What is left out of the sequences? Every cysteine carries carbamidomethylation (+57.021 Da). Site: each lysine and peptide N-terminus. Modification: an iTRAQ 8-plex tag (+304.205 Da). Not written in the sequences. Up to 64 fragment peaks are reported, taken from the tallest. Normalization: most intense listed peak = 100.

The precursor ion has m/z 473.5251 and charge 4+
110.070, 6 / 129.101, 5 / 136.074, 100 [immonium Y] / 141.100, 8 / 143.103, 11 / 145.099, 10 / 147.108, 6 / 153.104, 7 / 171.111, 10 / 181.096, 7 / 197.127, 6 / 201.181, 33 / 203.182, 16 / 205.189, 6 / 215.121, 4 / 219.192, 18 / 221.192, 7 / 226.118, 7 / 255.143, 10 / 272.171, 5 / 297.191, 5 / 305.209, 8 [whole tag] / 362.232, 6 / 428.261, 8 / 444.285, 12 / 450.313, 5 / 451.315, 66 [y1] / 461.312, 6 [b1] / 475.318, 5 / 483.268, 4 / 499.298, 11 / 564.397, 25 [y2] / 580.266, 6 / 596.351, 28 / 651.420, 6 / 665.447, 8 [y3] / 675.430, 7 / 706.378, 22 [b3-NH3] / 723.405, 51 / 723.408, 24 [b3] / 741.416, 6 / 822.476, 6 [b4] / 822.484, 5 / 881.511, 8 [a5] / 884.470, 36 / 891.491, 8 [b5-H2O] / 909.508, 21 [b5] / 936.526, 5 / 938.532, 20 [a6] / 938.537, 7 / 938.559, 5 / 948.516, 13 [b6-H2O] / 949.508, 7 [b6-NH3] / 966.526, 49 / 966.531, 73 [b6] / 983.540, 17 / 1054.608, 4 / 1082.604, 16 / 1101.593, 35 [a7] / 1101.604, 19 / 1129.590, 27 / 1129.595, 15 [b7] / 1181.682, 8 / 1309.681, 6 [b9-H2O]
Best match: RFDVSGYPTLK - 99%
Formula: C73[13C]14H139N21[15N]2O23
Explained intensity: 47%
Taxon: Mus musculus
Residues whose order the peaks leave open: F2-D3

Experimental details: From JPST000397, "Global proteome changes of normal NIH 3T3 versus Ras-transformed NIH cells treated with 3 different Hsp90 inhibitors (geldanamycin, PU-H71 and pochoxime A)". In terms of species, the sample is from Mus musculus. Conditions of this sample: material: cultured fibroblast cells; time: 24 h treatment; medium: DMEM with 10% fetal bovine serum; mixed in run: normal NIH-3T3 and Ras-transformed NIH-3T3 cells treated with vehicle (DMSO), geldanamycin, PU-H71 or pochoxime A. The enzyme used for digestion was trypsin. The mass spectrometer used for acquisition was TripleTOF 5600.